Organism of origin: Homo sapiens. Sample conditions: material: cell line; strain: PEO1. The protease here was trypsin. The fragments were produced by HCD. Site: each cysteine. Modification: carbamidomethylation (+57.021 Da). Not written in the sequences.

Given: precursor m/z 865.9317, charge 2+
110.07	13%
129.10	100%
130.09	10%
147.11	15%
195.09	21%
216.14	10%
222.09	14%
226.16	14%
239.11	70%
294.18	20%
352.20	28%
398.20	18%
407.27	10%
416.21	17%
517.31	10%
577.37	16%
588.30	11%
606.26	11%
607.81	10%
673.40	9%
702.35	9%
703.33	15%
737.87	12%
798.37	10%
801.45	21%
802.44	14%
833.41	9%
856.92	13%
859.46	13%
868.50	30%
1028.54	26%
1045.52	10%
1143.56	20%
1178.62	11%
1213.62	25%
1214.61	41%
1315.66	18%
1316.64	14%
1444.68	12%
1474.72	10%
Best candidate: ASKETADCPGHGLLFK
Conf.: 0.99
Mods: only the fixed ones
Chemical formula: C75H119N21O24S
Protein match: tRNA-dihydrouridine(16/17) synthase [NAD(P)(+)]-like (DUS1L, Q6P1R4)
Protein positions: 419-434
Protein's organism: Homo sapiens
Precursor neutral mass: 1729.849 Da
Order taken from the database: A1-K3, P9-H11
Fragment annotation: 110.07 = immonium H; 129.10 = y1-H2O+; 130.09 = y1-NH3+; 147.11 = y1+; 195.09 = GH internal; 216.14 = SK internal; 294.18 = y2+; 398.20 = b4-H2O+; 407.27 = y3+; 416.21 = b4+; 577.37 = y5+; 588.30 = b6+; 606.26 = b12++; 607.81 = y11++; 703.33 = b7+; 856.92 = prec-H2O++; 868.50 = y8+; 1028.54 = y9+; 1143.56 = y10+; 1214.61 = y11+; 1315.66 = y12+; 1444.68 = y13+